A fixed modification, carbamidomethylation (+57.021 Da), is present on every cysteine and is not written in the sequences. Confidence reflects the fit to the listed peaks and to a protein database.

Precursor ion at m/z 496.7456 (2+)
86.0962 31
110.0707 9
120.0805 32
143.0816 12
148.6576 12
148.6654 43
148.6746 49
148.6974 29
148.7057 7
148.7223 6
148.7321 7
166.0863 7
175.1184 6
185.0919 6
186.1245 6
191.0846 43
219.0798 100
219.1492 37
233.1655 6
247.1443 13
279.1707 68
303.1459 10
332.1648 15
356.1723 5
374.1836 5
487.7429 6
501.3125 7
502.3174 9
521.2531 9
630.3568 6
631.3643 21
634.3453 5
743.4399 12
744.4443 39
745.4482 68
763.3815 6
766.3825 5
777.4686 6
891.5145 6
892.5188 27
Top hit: QTELFAHF [90%]
Elemental formula: C47H65N11O13 | Calculated monoisotopic mass: 991.4763 Da | Precursor mass error: +0.3 ppm | Intensity explained: 15% | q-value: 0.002 | Observed mass: 991.477 Da | Cleavage: one end was not made by the enzyme
Assigned peaks:
* 86.0962 = imm. L/I
* 110.0707 = imm. H
* 120.0805 = imm. F
* 166.0863 = y1
* 303.1459 = y2
* 356.1723 = y3-H2O
* 374.1836 = y3
* 487.7429 = precursor-H2O(2+)
* 521.2531 = y4
* 763.3815 = y6

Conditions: The sample comes from Homo sapiens. Sample details: strain: HEK293T; material: cells; genotype: overexpression of FLAG-tagged LARS; extract: anti-FLAG affinity purification, in-gel digest of LARS band. Protein digestion was performed with trypsin. The instrument used was Orbitrap Eclipse.